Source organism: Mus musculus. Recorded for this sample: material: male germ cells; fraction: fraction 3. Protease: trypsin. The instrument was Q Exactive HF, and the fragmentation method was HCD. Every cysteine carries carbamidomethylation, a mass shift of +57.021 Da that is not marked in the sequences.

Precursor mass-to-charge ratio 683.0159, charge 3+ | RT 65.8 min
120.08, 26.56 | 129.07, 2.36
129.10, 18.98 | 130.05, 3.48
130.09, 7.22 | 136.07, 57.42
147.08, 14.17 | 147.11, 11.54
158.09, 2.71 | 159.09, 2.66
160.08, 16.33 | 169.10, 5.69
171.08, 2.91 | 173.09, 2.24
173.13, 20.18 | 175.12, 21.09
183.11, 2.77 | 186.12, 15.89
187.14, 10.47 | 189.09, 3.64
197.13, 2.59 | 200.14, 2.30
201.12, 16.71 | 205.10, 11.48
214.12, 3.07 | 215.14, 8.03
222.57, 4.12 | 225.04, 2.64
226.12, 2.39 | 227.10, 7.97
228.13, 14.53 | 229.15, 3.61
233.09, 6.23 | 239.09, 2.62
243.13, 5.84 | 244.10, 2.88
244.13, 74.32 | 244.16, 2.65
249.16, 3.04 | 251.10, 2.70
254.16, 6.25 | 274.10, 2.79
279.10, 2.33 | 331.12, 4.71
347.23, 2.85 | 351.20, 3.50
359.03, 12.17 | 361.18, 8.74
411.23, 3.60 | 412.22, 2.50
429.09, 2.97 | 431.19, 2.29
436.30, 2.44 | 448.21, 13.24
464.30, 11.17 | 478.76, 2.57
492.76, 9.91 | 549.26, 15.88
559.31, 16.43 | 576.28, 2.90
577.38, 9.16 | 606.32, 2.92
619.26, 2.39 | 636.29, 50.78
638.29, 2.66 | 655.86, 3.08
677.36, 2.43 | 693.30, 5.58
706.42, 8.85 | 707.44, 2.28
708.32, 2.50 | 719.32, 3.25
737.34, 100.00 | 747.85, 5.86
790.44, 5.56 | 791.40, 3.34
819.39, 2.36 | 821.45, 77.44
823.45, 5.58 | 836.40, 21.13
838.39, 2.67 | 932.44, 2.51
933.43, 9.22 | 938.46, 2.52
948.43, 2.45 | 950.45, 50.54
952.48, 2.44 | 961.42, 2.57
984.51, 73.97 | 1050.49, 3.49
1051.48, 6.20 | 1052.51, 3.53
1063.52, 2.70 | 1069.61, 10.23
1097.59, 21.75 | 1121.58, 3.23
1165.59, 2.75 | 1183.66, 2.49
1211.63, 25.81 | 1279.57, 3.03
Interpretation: RPPILEDYINVTSTSGER
How sure: 99%
Formula: C88H143N25O31
Cleavages seen: 14 of 17
Neutral mass: 2046.026 Da
Order taken from the database: R1-P2, P3-I4, G16-E17
Marked peaks: y7 at 737.34, b7 at 821.45, b8 at 984.51, Imm-Y at 136.07, y6 at 636.29, y9 at 950.45, b10 at 1211.63, b9 at 1097.59, y8 at 836.40, y1 at 175.12, VT-CO internal at 173.13, VT internal at 201.12, NV-CO internal at 186.12, y5 at 549.26, IN internal at 228.13, y4 at 448.21, b4 at 464.30, b8^2 at 492.76, y9-NH3 at 933.43, b5 at 577.38, b6 at 706.42, y3 at 361.18, LE-CO internal at 215.14, b2 at 254.16, LE internal at 243.13, TS internal at 189.09, b7^2 at 411.23, b14-H2O^2 at 791.40, y7-H2O at 719.32, b11^2 at 655.86, NV internal at 214.12, b10^2 at 606.32, TS-H2O internal at 171.08, SGE internal at 274.10, VT-H2O internal at 183.11, y1-NH3 at 158.09, DY-CO internal at 251.10, y10 at 1063.52, y9-H2O at 932.44, y6-NH3 at 619.26, DY internal at 279.10, IN-CO internal at 200.14, y4-NH3 at 431.19